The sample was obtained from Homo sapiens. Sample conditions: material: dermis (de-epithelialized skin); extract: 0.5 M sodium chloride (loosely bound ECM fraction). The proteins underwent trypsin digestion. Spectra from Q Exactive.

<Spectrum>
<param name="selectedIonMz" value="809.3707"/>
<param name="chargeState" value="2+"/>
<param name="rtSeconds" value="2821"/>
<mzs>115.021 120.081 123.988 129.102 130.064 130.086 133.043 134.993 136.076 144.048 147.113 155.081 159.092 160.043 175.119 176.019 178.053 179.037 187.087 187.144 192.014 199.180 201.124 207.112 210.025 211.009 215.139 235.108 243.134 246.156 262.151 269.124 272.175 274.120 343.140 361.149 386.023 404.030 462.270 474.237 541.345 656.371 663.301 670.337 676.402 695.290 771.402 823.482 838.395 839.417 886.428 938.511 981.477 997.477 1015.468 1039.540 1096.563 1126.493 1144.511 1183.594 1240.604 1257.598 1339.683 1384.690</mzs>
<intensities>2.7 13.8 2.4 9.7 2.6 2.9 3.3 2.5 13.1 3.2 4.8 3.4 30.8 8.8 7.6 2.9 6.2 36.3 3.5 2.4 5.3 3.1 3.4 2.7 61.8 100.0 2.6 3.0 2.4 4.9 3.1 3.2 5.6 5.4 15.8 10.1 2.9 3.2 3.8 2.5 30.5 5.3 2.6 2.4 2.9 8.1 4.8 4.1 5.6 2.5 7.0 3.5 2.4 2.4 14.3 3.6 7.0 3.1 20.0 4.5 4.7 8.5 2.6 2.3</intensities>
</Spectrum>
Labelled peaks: y1 +R = 175.119; y2 +A = 246.156; y5 +PVV = 541.345; y6 +D = 656.371; y7 +D = 771.402; y8 +D = 886.428; y9 +E = 1015.468; y10 +E = 1144.511; y11 +L = 1257.598; b3 +SSW = 361.149; b4 +L = 474.237; y10-H2O = 1126.493; b3-H2O = 343.140; imm. W = 159.092
Ranking:
  SSWLEEDDDPVVAR: almost certain, 99%
PTMs: none | Formula: C69H104N18O27 | Error: -3.1 ppm | Intensity explained: 29% | Bonds covered: 9 of 13 | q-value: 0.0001 | From protein: Prolyl 4-hydroxylase subunit alpha-2 (P4HA2, O15460) | Position in protein: 384-397 | Species: Homo sapiens | Order not fixed by the main ion series: S1-W3, P10-V12